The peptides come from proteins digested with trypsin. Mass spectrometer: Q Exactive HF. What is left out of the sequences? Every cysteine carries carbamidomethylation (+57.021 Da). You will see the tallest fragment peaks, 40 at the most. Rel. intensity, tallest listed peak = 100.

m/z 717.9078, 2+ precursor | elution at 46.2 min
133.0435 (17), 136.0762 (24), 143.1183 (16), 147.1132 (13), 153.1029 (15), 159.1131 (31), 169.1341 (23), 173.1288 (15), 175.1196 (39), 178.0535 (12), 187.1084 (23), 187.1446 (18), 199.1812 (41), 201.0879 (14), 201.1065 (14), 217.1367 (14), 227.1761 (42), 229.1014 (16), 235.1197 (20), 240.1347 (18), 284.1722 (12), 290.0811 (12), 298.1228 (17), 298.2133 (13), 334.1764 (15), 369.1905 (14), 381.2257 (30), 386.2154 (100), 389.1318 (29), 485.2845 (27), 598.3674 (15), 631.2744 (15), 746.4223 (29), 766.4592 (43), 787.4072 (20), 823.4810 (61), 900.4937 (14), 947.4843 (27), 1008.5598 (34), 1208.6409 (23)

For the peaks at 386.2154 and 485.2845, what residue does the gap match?
Delta = 99.0691; match: valine (V) (residue mass 99.0684).

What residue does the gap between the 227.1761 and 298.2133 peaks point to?
The two peaks differ by 71.0372; this matches alanine (A), residue mass 71.0371.

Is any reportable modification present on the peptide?
No, there is none to report.

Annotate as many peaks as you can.
175.1196,y1+
199.1812,a2+
201.0879,int. AE
227.1761,b2+
298.2133,b3+
369.1905,y4-NH3+
386.2154,y4+
485.2845,y5+
598.3674,y6+
766.4592,y8+
823.4810,y9+
1008.5598,y11+
1208.6409,y13+

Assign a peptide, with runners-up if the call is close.
LLAEGQGPALVPGGR (confidence 0.99)

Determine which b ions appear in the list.
b2 and b3.

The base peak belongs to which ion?
The peak at m/z 386.2154 is assigned to y4+, which represents the last 4 residues (PGGR), charge 1+.

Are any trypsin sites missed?
There are none.